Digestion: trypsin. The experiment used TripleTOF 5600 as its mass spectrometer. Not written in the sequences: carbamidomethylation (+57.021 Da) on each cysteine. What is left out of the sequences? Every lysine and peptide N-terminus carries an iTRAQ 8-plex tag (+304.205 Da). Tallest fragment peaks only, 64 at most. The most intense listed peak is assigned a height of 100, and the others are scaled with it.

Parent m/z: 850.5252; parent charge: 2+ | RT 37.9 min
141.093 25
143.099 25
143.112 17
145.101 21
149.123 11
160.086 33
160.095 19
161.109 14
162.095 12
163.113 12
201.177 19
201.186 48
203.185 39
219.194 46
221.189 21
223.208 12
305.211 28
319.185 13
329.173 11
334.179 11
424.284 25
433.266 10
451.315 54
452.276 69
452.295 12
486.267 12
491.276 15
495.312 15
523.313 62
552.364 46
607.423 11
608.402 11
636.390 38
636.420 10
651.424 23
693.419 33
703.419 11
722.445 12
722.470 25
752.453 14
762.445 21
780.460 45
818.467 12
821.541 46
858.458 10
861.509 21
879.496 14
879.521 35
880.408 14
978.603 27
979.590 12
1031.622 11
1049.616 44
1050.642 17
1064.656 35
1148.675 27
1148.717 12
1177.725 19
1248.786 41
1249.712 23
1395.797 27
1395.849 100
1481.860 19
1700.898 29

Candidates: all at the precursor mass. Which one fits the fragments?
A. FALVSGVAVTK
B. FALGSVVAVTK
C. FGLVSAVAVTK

B, peptide FALGSVVAVTK. Matching b and y ions: 15 for A, 17 for B and 12 for C.

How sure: very high, 99%
Identified fragments:
* 305.211 = tag ion
* 424.284 = a1
* 451.315 = y1
* 452.276 = b1
* 452.295 = y6-NH3++
* 495.312 = y7-H2O++
* 523.313 = b2
* 552.364 = y2
* 608.402 = a3
* 636.390 = b3
* 651.424 = y3
* 693.419 = b4
* 722.470 = y4
* 752.453 = a5
* 762.445 = b5-H2O
* 780.460 = b5
* 821.541 = y5
* 861.509 = b6-H2O
* 879.521 = b6
* 978.603 = b7
* 1031.622 = b8-H2O
* 1049.616 = b8
* 1064.656 = y8
* 1148.717 = b9
* 1177.725 = y9
* 1248.786 = y10